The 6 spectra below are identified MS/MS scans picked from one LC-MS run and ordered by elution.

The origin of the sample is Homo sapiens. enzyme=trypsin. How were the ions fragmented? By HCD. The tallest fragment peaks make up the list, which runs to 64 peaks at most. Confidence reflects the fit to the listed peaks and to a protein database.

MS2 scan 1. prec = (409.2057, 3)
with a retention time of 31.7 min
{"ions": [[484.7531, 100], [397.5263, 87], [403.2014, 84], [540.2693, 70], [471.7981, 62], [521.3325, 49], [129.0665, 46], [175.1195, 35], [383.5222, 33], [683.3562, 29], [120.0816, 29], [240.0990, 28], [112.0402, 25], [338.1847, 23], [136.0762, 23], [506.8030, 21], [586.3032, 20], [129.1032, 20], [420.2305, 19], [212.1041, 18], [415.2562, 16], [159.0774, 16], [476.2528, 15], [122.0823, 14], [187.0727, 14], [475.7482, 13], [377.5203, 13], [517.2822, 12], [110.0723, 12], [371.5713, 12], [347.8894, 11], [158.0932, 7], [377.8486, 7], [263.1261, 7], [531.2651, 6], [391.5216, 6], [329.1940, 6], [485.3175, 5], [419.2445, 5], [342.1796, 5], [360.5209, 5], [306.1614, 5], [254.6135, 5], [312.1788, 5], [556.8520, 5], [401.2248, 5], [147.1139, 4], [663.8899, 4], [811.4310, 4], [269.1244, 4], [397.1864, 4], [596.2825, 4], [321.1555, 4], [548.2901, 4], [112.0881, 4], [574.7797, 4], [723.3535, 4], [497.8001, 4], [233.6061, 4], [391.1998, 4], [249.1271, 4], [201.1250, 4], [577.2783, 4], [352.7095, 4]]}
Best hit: (+42.01)-SQERPTFYR
Estimated probability: 0.99
Theoretical neutral mass: 1224.5887 Da; Stretches of unproven order: S1-Q2, T6-F7
Peak labels: {"484.7531": "y7++", "403.2014": "prec-H2O+++", "540.2693": "y8-NH3++", "175.1195": "y1", "683.3562": "y5", "120.0816": "imm(F)", "240.0990": "b2-H2O", "338.1847": "y2", "136.0762": "imm(Y)", "586.3032": "y4", "420.2305": "y6++", "476.2528": "y7-H2O++ iso1", "475.7482": "y7-H2O++", "158.0932": "y1-NH3", "263.1261": "b4-H2O++", "342.1796": "y5++", "321.1555": "y2-NH3", "112.0881": "imm(R-NH3)", "723.3535": "b6-H2O"}

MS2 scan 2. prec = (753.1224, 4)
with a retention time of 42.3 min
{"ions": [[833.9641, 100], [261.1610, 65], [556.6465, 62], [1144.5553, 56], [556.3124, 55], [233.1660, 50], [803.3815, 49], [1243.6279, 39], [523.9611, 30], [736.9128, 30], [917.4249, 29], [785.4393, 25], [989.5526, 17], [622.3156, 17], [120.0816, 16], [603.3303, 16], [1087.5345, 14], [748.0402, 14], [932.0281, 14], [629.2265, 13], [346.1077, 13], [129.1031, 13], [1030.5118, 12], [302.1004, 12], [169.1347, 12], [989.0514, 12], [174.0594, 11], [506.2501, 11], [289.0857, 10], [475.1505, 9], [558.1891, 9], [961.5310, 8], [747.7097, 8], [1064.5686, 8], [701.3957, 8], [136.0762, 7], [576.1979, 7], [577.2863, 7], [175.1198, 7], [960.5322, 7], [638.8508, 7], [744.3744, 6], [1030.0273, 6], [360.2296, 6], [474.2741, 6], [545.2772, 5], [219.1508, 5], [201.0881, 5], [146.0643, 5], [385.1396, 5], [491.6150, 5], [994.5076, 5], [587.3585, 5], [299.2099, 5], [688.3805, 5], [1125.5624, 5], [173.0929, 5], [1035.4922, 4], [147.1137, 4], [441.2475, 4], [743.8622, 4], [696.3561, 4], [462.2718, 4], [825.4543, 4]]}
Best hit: (+42.01)-MDGETAEEQGGPVPPPVAPGGPGLGGAPGGRR
Estimated probability: 0.90
Theoretical neutral mass: 3008.4410 Da; Stretches of unproven order: A6-Q9, P12-V13, P19-R31
Peak labels: {"833.9641": "y19++", "556.6465": "y19+++ iso1", "556.3124": "y19+++", "523.9611": "y18+++", "736.9128": "y17++", "785.4393": "y18++", "989.5526": "y23++ iso1", "603.3303": "y14++", "932.0281": "y21++", "629.2265": "b6-H2O", "346.1077": "b3", "302.1004": "DGE internal", "989.0514": "y23++", "174.0594": "b1", "289.0857": "b2", "475.1505": "b4", "558.1891": "b5-H2O", "576.1979": "b5", "175.1198": "y1", "960.5322": "y22++", "638.8508": "y15++", "146.0643": "a1", "491.6150": "y17+++", "587.3585": "PVPPPV internal", "688.3805": "y16++", "462.2718": "PPPVA internal", "825.4543": "y19-NH3++"}

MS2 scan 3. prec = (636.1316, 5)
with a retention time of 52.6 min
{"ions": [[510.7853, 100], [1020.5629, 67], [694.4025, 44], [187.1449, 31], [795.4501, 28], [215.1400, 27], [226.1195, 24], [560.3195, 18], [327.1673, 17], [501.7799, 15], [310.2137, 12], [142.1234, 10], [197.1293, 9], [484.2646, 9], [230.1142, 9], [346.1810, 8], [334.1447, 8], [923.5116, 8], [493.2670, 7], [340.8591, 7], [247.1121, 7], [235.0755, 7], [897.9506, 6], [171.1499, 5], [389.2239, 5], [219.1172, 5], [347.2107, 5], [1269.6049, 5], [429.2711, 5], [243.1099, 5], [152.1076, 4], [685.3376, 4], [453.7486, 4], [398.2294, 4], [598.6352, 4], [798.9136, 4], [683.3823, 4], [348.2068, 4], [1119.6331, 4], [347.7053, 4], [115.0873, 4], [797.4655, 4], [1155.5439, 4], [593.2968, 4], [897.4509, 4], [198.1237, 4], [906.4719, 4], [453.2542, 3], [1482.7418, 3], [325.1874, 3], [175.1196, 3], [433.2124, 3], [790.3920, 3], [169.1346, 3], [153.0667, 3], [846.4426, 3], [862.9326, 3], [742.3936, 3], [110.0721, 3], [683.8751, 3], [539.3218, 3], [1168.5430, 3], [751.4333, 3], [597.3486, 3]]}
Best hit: LTITQFMNHPWINQSM(+15.99)VVPQTPLHTAR
Estimated probability: 0.98
Theoretical neutral mass: 3175.6059 Da; Stretches of unproven order: L1-T2, I3-T4, Q5-W11, I12-N13, S15-V17, H24-A26
Peak labels: {"510.7853": "y9++", "1020.5629": "y9", "694.4025": "y6", "187.1449": "a2", "795.4501": "y7", "215.1400": "b2", "226.1195": "PQ internal", "560.3195": "y10++", "327.1673": "PQT internal", "501.7799": "y9-H2O++", "310.2137": "b3-H2O", "197.1293": "b2-H2O", "484.2646": "y4", "230.1142": "TQ internal", "346.1810": "M(+15.99)VV internal", "334.1447": "SM(+15.99)V internal", "923.5116": "y8", "340.8591": "y9+++", "247.1121": "M(+15.99)V internal", "235.0755": "SM(+15.99) internal", "897.9506": "b15-H2O++ iso1", "389.2239": "y7-H2O++", "219.1172": "M(+15.99)V-CO internal", "429.2711": "b4", "243.1099": "NQ internal", "685.3376": "b11++", "453.7486": "y8-NH3++", "398.2294": "y7++", "798.9136": "b13++", "348.2068": "PLH internal", "1119.6331": "y10", "347.7053": "y6++", "897.4509": "b15-H2O++", "198.1237": "PQ-CO internal", "453.2542": "y8-H2O++", "325.1874": "VPQ internal", "175.1196": "y1", "433.2124": "SM(+15.99)VV internal", "790.3920": "b13-NH3++", "862.9326": "b14++", "110.0721": "imm(H)", "539.3218": "b5-H2O", "597.3486": "y5"}

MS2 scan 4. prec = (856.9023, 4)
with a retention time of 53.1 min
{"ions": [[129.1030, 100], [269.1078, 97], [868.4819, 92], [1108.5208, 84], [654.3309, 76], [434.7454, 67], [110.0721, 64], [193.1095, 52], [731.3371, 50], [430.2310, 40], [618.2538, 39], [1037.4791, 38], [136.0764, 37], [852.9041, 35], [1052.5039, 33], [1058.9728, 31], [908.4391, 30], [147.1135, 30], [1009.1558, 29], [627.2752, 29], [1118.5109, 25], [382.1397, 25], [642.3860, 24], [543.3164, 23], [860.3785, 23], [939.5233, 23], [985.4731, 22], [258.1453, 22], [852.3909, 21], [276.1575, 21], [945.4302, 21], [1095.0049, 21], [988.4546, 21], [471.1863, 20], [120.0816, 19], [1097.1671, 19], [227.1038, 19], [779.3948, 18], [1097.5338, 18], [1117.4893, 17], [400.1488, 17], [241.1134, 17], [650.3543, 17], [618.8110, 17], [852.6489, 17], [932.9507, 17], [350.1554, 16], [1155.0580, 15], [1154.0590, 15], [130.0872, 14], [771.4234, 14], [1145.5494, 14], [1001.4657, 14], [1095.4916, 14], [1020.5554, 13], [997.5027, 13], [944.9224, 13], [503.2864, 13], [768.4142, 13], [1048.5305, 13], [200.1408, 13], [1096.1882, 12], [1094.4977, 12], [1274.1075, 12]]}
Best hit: HMMAFIEQEANEKAEEIDAKAEEEFNIEK selected as M+1
Estimated probability: 0.90
Theoretical neutral mass: 3422.5646 Da; Stretches of unproven order: A10-K13, A14-E16, N26-I27
Peak labels: {"129.1030": "y1-H2O", "269.1078": "b2", "1108.5208": "y9", "654.3309": "y11++", "110.0721": "imm(H)", "731.3371": "b6", "618.2538": "b5", "1037.4791": "y8", "852.9041": "prec-NH3++++ iso2", "1052.5039": "y27+++", "1058.9728": "b18++", "908.4391": "y7", "147.1135": "y1", "382.1397": "b3-H2O", "860.3785": "b7", "258.1453": "y2-H2O", "852.3909": "prec-NH3++++", "276.1575": "y2", "945.4302": "b16++ iso1", "1095.0049": "b19++ iso1", "988.4546": "b8", "471.1863": "b4", "120.0816": "imm(F)", "779.3948": "y6", "1117.4893": "b9", "400.1488": "b3", "241.1134": "a2", "650.3543": "y5", "618.8110": "y10++", "852.6489": "prec-NH3++++ iso1", "932.9507": "y16++", "350.1554": "MAF internal", "1154.0590": "y20++", "130.0872": "y1-NH3", "1145.5494": "y20-NH3++", "1001.4657": "b17++", "944.9224": "b16++", "503.2864": "y4", "200.1408": "KA internal", "1096.1882": "y28+++", "1094.4977": "b19++", "1274.1075": "y22-NH3++"}

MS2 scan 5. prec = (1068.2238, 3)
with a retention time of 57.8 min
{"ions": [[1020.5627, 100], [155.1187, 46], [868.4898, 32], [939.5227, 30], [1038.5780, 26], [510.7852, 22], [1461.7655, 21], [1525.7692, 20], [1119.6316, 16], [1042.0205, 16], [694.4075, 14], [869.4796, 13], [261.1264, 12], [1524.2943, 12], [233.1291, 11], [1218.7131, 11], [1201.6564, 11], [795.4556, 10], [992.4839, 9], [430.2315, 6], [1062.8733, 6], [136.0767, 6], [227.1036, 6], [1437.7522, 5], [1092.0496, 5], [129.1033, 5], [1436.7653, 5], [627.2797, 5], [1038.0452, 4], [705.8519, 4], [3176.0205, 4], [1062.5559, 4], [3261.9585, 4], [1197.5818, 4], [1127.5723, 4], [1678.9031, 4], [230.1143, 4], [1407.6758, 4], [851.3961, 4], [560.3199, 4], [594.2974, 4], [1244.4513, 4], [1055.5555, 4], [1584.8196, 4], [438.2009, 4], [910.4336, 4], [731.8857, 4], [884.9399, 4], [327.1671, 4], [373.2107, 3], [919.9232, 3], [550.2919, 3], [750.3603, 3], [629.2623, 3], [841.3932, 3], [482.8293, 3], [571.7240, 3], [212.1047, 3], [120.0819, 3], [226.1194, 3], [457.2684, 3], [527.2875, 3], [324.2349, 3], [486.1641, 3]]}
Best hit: (+42.01)-LTITQFMNHPWINQSMVVPQTPLHTAR
Estimated probability: 0.90
Theoretical neutral mass: 3201.6216 Da; Stretches of unproven order: T2-H9, P10-I12, N13-Q14, S15-M16, P19-Q20, P22-R27
Peak labels: {"1020.5627": "y9", "510.7852": "y9++", "1119.6316": "y10", "694.4075": "y6", "1524.2943": "y26++", "1218.7131": "y11", "1201.6564": "y11-NH3", "795.4556": "y7", "1092.0496": "b18++", "1436.7653": "y13", "1038.0452": "y18++", "1062.5559": "prec-NH3+++", "1678.9031": "y15", "560.3199": "y10++", "327.1671": "PQT internal", "120.0819": "imm(F)"}

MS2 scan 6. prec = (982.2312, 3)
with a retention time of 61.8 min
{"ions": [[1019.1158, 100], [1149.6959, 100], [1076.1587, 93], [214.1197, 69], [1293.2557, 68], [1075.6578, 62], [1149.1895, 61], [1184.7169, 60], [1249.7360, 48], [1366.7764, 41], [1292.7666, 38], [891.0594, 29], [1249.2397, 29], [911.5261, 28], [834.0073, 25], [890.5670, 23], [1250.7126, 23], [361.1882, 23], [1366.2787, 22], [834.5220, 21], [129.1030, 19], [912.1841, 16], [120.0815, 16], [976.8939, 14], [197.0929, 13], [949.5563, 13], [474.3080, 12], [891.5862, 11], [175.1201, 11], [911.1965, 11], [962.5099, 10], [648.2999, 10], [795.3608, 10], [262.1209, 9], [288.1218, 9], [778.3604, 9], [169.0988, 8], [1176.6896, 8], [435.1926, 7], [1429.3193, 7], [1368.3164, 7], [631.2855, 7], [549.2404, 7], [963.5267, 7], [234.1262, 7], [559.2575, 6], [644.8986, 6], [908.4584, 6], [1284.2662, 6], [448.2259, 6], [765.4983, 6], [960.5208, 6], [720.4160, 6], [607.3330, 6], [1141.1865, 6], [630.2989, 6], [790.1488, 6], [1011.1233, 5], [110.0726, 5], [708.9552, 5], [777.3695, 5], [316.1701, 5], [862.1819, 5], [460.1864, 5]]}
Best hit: VNFSEAFIAWIHIKALRVFVESVLR
Estimated probability: 0.99
Theoretical neutral mass: 2943.6487 Da; Stretches of unproven order: V1-N2, A9-W10, A15-E21, S22-L24
Peak labels: {"1019.1158": "y17++", "1149.6959": "y19++ iso1", "1076.1587": "y18++ iso1", "214.1197": "b2", "1075.6578": "y18++", "1149.1895": "y19++", "1184.7169": "y20++", "1249.7360": "y21++ iso1", "1366.7764": "y23++ iso1", "1292.7666": "y22++", "1249.2397": "y21++", "911.5261": "y23+++ iso1", "834.0073": "y14++", "890.5670": "y15++", "361.1882": "b3", "1366.2787": "y23++", "120.0815": "imm(F)", "197.0929": "b2-NH3", "474.3080": "y4", "175.1201": "y1", "911.1965": "y23+++", "648.2999": "b6", "795.3608": "b7", "262.1209": "NF internal", "288.1218": "SEA internal", "778.3604": "b7-NH3", "435.1926": "FSEA internal", "631.2855": "b6-NH3", "234.1262": "NF-CO internal", "559.2575": "b5-H2O", "644.8986": "y11++", "908.4584": "b8", "448.2259": "b4", "765.4983": "y13++", "630.2989": "b6-H2O", "110.0726": "imm(H)", "708.9552": "y12++", "777.3695": "b7-H2O"}